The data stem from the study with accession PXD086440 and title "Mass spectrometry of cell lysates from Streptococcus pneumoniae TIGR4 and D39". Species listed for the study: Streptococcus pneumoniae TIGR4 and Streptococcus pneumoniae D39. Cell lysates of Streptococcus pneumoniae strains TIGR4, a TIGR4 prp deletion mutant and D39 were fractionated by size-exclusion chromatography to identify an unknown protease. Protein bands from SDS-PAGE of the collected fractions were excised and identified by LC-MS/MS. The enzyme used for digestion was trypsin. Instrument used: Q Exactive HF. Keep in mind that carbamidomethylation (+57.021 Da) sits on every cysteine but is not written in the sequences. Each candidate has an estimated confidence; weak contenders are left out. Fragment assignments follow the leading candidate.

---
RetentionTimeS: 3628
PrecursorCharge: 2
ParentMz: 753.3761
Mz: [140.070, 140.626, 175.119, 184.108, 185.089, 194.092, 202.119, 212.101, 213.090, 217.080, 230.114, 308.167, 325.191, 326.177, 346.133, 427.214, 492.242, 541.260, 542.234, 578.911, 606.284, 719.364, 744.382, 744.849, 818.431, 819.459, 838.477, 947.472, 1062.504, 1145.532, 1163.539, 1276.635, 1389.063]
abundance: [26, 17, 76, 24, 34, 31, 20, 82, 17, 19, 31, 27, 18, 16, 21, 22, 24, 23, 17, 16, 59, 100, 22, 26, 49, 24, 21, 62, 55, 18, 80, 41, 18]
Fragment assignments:
175.119  y(1)
202.119  a(2)
212.101  b(2)-H2O
213.090  b(2)-NH3
217.080  internal TD
230.114  b(2)
325.191  b(3)-H2O
326.177  b(3)-NH3
427.214  b(4)-NH3
492.242  y(4)
541.260  b(5)-H2O
606.284  y(5)
719.364  y(6)
744.382  parent-H2O++
744.849  parent-NH3++
818.431  y(7)
947.472  y(8)
1062.504  y(9)
1145.532  y(10)-H2O
1163.539  y(10)
1276.635  y(11)
Putative peptide: QTITDEVLNTTDR
Confidence in the match: 99%
Molecular formula: C61H104N18O26; Precursor error: +0.5 ppm; Intensity explained: 76%; Cleavages seen: 9 of 12; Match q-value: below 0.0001; Source protein: Uncharacterized protein (SPD_0462, A0A0H2ZP80); Protein's organism: Streptococcus pneumoniae; Observed mass: 1504.738 Da; Order not fixed by the main ion series: Q1-T2, T10-D12